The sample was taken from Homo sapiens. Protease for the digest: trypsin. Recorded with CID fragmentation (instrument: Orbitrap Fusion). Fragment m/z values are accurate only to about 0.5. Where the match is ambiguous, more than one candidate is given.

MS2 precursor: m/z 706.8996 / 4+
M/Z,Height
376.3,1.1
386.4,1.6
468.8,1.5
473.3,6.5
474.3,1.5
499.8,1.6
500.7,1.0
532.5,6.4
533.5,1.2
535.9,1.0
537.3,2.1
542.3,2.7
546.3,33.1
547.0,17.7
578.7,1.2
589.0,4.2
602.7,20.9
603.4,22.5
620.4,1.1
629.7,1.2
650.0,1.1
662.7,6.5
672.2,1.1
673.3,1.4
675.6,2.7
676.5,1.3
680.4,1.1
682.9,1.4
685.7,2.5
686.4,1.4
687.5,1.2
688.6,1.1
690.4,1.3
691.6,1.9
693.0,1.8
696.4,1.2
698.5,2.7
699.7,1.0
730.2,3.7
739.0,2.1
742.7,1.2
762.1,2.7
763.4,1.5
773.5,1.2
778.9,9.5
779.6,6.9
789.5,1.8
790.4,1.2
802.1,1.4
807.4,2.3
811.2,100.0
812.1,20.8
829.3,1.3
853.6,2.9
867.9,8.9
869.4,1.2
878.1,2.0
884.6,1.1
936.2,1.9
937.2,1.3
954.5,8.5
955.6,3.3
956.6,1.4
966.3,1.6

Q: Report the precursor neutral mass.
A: The neutral mass is 2823.569 Da, from (m/z − 1.00728) × 4.

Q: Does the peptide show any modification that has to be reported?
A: Yes, record a TMT 6/10/11-plex tag on the N-terminus and a TMT 6/10/11-plex tag on K17.

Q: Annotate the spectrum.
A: y5 (542.3) | y10²⁺ (662.7) | y13²⁺ (811.2) | y14²⁺ (867.9) | y19³⁺ (778.9) | b6 (807.4) | b7 (954.5) | b8²⁺ (546.3) | b9²⁺ (602.7) | b3-H2O (473.3) | b3-H2O 13C (474.3) | b7 13C (955.6)

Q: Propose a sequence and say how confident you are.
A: [TMT6plex]-SSSQSTFHIPLSPVEVK[TMT6plex]PGNVR
Certainty: 0.99
Not ruled out: none

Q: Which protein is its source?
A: Rho guanine nucleotide exchange factor 11 (ARHGEF11, O15085), residues 545 to 566.

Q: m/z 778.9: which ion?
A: The ion observed at m/z 778.9 is y19³⁺. It represents the last 19 residues (QSTFHIPLSPVEVKPGNVR), charge 3+.